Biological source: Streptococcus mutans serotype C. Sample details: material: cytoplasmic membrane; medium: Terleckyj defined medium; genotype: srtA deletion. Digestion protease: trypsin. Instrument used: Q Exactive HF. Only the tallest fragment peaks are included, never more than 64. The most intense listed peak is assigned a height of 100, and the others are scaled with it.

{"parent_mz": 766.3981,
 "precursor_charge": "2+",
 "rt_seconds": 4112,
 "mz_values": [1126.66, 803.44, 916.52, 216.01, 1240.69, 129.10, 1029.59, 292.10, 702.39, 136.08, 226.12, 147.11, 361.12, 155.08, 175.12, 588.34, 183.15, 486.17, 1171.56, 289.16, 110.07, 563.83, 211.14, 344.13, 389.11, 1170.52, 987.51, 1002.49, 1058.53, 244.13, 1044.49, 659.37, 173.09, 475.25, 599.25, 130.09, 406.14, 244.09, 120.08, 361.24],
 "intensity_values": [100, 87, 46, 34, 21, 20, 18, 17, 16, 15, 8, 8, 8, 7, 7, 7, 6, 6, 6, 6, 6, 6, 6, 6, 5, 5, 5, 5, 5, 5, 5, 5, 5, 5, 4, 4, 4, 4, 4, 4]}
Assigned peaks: 175.12 y1 +R, 289.16 y2 +N, 588.34 y5 +SLV, 702.39 y6 +N, 803.44 y7 +T, 916.52 y8 +I, 1029.59 y9 +L, 1126.66 y10 +P, 563.83 y10²⁺, 1240.69 y11 +N, 292.10 b3 +SGM[Oxidation], 406.14 b4 +N, 389.11 b4-NH3, 486.17 b5-NH3, 599.25 b6-NH3, 183.15 int. PL-CO, 211.14 int. PL
Possible identities:
- SGM[Oxidation]NPLITNSLVNR: very high
Mods: oxidation on M3; Theoretical neutral mass: 1530.7824 Da; Mass error: -0.5 ppm; Explained intensity: 67%; Bonds covered: 9 of 13; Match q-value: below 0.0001; Stretches of unproven order: S1-M3, S10-V12